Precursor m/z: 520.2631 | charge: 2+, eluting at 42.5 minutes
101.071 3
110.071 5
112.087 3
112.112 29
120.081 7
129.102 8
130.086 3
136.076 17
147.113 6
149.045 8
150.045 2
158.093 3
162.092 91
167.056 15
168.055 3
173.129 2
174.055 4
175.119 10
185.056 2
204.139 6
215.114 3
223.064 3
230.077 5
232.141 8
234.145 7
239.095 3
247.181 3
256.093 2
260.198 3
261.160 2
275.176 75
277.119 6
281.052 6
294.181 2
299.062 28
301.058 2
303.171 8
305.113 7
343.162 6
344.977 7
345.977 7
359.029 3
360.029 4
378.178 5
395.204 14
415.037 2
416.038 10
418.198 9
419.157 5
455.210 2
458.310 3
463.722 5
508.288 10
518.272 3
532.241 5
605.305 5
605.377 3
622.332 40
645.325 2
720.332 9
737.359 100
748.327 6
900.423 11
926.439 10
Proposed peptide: [Delta:H(2)C(2)]-IYDNLYGR
Confidence: high
Theoretical neutral mass: 1038.5134 Da | Matched intensity: 55% | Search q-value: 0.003 | Protein: Phosphatidylinositol-glycan-specific phospholipase D (Gpld1, O70362) | Protein positions: 188-195 | Order not shown by the fragments: none
Ions assigned: imm. R-NH3 (112.087), a1 (112.112), imm. Y (136.076), y1-NH3 (158.093), y1 (175.119), y2-NH3 (215.114), int. DN (230.077), y2 (232.141), a2 (275.176), b2 (303.171), int. DNL (343.162), y3-NH3 (378.178), y3 (395.204), b3 (418.198), y4 (508.288), b4 (532.241), y5-NH3 (605.305), y5 (622.332), b5 (645.325), y6-NH3 (720.332), y6 (737.359), y7 (900.423)

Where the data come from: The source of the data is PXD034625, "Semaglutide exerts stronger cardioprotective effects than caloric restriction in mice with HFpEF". Source species: Mus musculus. Experimental condition: material: blood plasma. Proteins were cut into peptides with trypsin. Acquired with HCD fragmentation.